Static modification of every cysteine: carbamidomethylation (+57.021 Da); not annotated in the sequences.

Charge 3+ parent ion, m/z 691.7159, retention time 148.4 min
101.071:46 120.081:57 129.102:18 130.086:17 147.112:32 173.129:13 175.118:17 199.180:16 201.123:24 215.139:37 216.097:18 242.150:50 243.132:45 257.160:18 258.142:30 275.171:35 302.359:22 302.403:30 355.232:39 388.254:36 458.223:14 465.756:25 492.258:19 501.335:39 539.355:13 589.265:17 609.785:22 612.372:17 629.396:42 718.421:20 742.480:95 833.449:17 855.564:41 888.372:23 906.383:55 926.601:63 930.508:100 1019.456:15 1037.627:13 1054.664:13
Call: LESQMTTDIQAILQLLQK (99%)
Precursor mass error: +3.4 ppm
Share of listed intensity explained: 68%
Backbone bonds with an ion: 13 of 17
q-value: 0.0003
Neutral mass: 2072.126 Da
Peak annotations: 147.11 y1, 275.17 y2, 388.25 y3, 501.34 y4, 629.40 y5, 742.48 y6, 855.56 y7, 926.60 y8, 1054.66 y9, 243.13 b2, 458.22 b4, 589.27 b5, 906.38 b8, 129.10 y1-H2O, 130.09 y1-NH3, 257.16 y2-H2O, 258.14 y2-NH3, 612.37 y5-NH3, 1037.63 y9-NH3, 888.37 b8-H2O, 215.14 a2, 216.10 int. SQ, 242.15 int. IQ, 355.23 int. ILQ, 101.07 immonium Q

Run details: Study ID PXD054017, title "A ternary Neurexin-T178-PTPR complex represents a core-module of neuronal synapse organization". The study covers Mus musculus and Rattus norvegicus. Conditions of this sample: material: brain membrane fraction; treatment: none (input membranes); method: Q Exactive HF-X, HCD top25. The protein sample was treated with trypsin for digestion. Fragmentation | HCD.